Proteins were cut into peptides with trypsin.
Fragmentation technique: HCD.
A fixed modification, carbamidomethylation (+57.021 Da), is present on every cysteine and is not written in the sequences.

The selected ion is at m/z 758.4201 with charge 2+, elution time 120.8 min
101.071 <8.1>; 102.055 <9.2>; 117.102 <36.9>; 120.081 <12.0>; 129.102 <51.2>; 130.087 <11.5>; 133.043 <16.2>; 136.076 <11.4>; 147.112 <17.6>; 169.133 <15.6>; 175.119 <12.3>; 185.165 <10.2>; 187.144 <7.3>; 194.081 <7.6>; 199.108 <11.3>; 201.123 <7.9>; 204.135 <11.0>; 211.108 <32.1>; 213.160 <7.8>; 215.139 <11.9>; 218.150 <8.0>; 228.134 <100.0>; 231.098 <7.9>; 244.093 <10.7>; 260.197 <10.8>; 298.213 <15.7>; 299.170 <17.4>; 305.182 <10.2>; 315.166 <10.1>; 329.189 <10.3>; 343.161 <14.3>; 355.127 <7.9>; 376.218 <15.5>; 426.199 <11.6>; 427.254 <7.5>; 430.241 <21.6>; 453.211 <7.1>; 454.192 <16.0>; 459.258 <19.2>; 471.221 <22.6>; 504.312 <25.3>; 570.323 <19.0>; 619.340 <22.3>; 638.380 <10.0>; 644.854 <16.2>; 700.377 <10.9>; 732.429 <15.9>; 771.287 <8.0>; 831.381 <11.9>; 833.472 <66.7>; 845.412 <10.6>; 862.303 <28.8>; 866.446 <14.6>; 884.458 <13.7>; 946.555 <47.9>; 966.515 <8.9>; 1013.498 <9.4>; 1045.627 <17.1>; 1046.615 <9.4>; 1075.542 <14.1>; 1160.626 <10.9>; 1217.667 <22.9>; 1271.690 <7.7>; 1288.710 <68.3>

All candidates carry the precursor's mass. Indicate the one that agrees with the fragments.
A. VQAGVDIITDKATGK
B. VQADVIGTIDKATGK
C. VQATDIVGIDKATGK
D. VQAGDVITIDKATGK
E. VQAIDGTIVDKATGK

Final answer: D, VQAGDVITIDKATGK. How many b and y ions match? 13 for A, 13 for B, 12 for C, 16 for D and 11 for E.

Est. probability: 0.99
Fragment assignments: 101.071 imm Q | 129.102 y1-H2O | 130.087 y1-NH3 | 147.112 y1 | 185.165 internal VI-CO | 187.144 internal IT-CO | 204.135 y2 | 211.108 b2-NH3 | 213.160 internal VI | 215.139 internal IT | 228.134 b2 | 244.093 internal AGD | 299.170 b3 | 305.182 y3 | 315.166 internal DKA | 343.161 internal AGDV | 376.218 y4 | 453.211 b5-H2O | 454.192 b5-NH3 | 471.221 b5 | 504.312 y5 | 619.340 y6 | 644.854 y13^2 | 700.377 y14-NH3^2 | 732.429 y7 | 833.472 y8 | 946.555 y9 | 1045.627 y10 | 1217.667 y12 | 1271.690 y13-NH3 | 1288.710 y13